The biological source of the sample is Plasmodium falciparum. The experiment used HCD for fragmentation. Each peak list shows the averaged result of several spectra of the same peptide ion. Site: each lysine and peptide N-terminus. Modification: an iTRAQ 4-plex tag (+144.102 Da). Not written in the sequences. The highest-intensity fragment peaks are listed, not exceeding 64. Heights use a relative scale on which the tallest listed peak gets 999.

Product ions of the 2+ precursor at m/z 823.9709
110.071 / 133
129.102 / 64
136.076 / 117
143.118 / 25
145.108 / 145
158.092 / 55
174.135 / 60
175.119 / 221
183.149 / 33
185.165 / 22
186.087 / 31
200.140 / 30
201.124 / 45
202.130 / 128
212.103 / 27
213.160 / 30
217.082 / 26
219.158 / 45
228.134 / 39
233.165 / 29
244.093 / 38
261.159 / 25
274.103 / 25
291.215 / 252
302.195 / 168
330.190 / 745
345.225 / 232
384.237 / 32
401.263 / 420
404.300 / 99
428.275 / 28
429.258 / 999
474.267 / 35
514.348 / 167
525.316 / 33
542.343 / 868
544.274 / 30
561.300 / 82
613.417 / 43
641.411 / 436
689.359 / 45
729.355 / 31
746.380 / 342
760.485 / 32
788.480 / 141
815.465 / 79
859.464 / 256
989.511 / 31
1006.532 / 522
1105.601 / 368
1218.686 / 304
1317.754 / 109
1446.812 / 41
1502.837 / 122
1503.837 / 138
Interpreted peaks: 175.119 (y1 +R), 345.225 (y3 +GL), 474.267 (y4 +E), 561.300 (y5 +S), 689.359 (y6 +Q), 746.380 (y7 +G), 859.464 (y8 +L), 1006.532 (y9 +F), 1105.601 (y10 +V), 1218.686 (y11 +L), 1317.754 (y12 +V), 202.130 (b1 +G), 330.190 (b2 +Q), 429.258 (b3 +V), 542.343 (b4 +L), 641.411 (b5 +V), 788.480 (b6 +F), 158.092 (y1-NH3), 544.274 (y5-NH3), 729.355 (y7-NH3), 989.511 (y9-NH3), 525.316 (b4-NH3), 174.135 (a1), 302.195 (a2), 401.263 (a3), 514.348 (a4), 613.417 (a5), 760.485 (a6), 815.465 (p-NH3²⁺), 185.165 (VL-CO internal), 186.087 (GQ internal), 200.140 (QV-CO internal), 213.160 (VL internal), 217.082 (SE internal), 228.134 (QV internal), 233.165 (FL-CO internal), 261.159 (FL internal), 274.103 (SEG internal), 145.108 (cleaved tag)
Putative peptide: GQVLVFLGQSEGLR
Estimated probability: 0.99
Modifications: only the fixed ones; Formula: C71[13C]3H123N20[15N]O21; Monoisotopic mass: 1645.9273 Da; Bond coverage: 12 of 13; Residues whose order the peaks leave open: G12-L13